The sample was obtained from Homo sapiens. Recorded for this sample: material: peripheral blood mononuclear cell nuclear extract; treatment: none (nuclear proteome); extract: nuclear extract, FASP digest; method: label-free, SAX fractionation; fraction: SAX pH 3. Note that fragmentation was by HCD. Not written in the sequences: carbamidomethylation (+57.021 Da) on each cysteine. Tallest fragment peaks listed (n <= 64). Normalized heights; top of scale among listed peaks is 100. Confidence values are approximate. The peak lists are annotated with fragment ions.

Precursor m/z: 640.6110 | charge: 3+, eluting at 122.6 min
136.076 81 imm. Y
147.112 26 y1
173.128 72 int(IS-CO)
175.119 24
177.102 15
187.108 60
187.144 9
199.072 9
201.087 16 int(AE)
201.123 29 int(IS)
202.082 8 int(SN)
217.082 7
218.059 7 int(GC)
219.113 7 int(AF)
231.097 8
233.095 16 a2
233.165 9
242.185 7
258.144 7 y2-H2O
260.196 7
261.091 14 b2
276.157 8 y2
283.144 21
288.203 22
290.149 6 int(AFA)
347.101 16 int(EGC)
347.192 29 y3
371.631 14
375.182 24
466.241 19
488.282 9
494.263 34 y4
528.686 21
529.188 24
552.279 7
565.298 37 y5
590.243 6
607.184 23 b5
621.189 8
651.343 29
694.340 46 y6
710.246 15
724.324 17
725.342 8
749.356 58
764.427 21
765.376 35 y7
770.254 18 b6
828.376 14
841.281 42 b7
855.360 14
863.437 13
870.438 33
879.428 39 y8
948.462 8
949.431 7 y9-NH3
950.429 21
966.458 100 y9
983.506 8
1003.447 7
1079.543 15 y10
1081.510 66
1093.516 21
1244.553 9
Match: MEGCEYAISNAEAFAEK
Assignment confidence: secure
Modifications: only the fixed ones | Molecular formula: C81H122N20O30S2 | Precursor mass error: +1.8 ppm | Backbone bonds with an ion: 13 of 16 | Protein match: Exocyst complex component 1 (EXOC1, Q9NV70) | Residues: 175-191 | Measured neutral mass: 1918.811 Da | Order taken from the database: M1-E2, G3-E5